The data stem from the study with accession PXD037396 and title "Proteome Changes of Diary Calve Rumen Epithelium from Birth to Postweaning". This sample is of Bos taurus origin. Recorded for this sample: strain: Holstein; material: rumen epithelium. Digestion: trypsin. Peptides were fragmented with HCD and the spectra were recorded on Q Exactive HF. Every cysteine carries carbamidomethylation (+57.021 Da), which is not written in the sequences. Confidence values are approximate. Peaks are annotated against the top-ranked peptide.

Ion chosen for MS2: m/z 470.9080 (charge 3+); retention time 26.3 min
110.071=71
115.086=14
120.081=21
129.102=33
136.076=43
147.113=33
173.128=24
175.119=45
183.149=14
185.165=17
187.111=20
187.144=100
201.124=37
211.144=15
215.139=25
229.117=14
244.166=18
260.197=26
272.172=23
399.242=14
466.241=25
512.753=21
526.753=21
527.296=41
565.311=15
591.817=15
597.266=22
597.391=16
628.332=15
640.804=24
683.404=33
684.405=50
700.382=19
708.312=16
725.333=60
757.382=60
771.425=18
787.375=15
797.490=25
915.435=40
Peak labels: 110.071: imm H, 527.296: b4+, 915.435: b7+, 640.804: y10-NH3++, 526.753: b8++, 787.375: b6+, 399.242: b3+, 229.117: y2-NH3+
Top candidate: LREQMEQHLNL
Certainty: firm
Runners-up: -
Modifications: none
Monoisotopic mass: 1409.7085 Da
Precursor mass error: -4.5 ppm
Bonds covered: 5 of 10
Taxon: Bos taurus